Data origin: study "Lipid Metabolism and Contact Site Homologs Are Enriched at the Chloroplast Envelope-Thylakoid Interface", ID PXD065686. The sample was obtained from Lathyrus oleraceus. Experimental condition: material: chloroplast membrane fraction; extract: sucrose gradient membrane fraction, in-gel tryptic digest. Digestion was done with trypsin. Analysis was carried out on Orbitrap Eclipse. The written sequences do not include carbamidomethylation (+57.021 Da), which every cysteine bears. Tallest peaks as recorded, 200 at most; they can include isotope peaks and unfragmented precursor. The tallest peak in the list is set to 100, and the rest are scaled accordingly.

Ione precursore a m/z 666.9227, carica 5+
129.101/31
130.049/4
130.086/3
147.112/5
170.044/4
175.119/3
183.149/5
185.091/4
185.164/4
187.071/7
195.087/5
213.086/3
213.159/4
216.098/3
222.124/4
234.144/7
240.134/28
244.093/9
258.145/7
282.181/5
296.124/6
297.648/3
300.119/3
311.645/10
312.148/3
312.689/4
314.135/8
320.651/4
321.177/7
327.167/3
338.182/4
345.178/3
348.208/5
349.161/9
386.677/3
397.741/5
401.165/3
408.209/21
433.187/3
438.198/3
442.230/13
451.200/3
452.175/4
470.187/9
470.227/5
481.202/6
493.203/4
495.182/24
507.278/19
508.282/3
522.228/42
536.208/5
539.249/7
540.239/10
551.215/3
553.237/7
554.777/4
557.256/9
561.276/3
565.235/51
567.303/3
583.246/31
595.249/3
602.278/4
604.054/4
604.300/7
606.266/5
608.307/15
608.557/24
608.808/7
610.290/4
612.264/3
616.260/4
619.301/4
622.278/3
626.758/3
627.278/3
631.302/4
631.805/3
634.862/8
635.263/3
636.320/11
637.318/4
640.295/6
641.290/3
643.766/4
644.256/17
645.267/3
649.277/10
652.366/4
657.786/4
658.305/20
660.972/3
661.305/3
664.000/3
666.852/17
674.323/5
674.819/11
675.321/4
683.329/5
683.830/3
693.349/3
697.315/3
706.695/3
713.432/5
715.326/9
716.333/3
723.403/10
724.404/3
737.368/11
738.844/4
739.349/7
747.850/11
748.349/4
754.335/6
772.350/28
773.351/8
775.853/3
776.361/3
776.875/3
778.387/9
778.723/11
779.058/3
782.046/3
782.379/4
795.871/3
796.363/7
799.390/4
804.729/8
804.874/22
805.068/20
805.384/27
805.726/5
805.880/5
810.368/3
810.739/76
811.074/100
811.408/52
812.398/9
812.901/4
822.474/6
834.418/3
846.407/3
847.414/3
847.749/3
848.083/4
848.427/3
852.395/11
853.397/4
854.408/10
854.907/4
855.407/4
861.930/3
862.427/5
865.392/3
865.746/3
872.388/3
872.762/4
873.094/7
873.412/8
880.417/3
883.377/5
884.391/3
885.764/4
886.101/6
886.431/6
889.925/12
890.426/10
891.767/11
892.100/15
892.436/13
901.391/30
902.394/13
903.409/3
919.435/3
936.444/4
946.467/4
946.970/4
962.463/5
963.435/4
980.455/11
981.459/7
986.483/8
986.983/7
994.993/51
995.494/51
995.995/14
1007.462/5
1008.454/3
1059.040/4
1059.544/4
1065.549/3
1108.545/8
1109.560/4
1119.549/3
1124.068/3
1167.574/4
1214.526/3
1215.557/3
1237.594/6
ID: KEPDSTGGEPSEKPIAVNEQEKQDTEVSSSK (high, 99%)
Theoretical neutral mass: 3329.5747 Da
Error: +0.7 ppm
Share of listed intensity explained: 62%
Protein: Sec-independent protein translocase protein TATA, chloroplastic (KIW84_030328, A0A9D5AZ57)
Ions assigned:
811.074 y22³⁺ M+1
810.739 y22³⁺
811.408 y22³⁺ M+2
995.494 y18²⁺ M+1
994.993 y18²⁺
129.101 y1-H2O
901.391 b9
772.350 b8
240.134 b2-H2O
804.874 y14²⁺
408.209 y4
658.305 b6
507.278 y5
892.100 y25³⁺ M+1
995.995 y18²⁺ M+2
892.436 y25³⁺ M+2
902.394 b9 M+1
442.230 a4
889.925 y16²⁺
980.455 y9
674.819 y12-NH3²⁺
636.320 y6
891.767 y25³⁺
747.850 y13²⁺
737.368 y7
778.723 y21³⁺ M+1
852.395 y8
890.426 y16²⁺ M+1
854.408 y15²⁺
812.398 b16²⁺
557.256 b5
244.093 internal NE
349.161 b7-H2O²⁺
715.326 b7
778.387 y21³⁺
986.483 y18-NH3²⁺
773.351 b8 M+1
314.135 internal EPS
1108.545 y10
539.249 b5-H2O
986.983 y18-NH3²⁺ M+1
187.071 internal GE
796.363 y14-NH3²⁺
321.177 y3
258.145 b2
873.094 y24³⁺ M+1
234.144 y2
981.459 y9 M+1
739.349 y13-H2O²⁺ M+1
296.124 internal EPS-H2O
640.295 b6-H2O
1237.594 y11
754.335 b8-H2O
282.181 internal PIA
683.329 y12²⁺
674.323 y12-H2O²⁺
470.227 b4
147.112 y1
862.427 b17²⁺ M+1
883.377 b9-H2O
1059.040 y19²⁺
675.321 y12-NH3²⁺ M+1
854.907 y15²⁺ M+1
812.901 b16²⁺ M+1
1059.544 y19²⁺ M+1
963.435 y9-NH3
610.290 y11-H2O²⁺
853.397 y8 M+1
946.467 y17²⁺
855.407 y15²⁺ M+2
748.349 y13²⁺ M+1
554.777 y10²⁺
619.301 y11²⁺
872.762 y24³⁺
946.970 y17²⁺ M+1
738.844 y13-H2O²⁺
320.651 b6-H2O²⁺
185.091 internal PS
637.318 y6 M+1
652.366 internal PSEKPI
401.165 internal PDST
386.677 b8²⁺
779.058 y21³⁺ M+2
861.930 b17²⁺
1214.526 b12
451.200 b9²⁺
345.178 internal SEK
776.875 b15²⁺
697.315 b7-H2O
300.119 internal PDS
213.086 internal PD
716.333 b7 M+1
327.167 internal SEK-H2O
683.830 y12²⁺ M+1
130.086 y1-NH3
216.098 internal TGG
795.871 y14-H2O²⁺
508.282 y5 M+1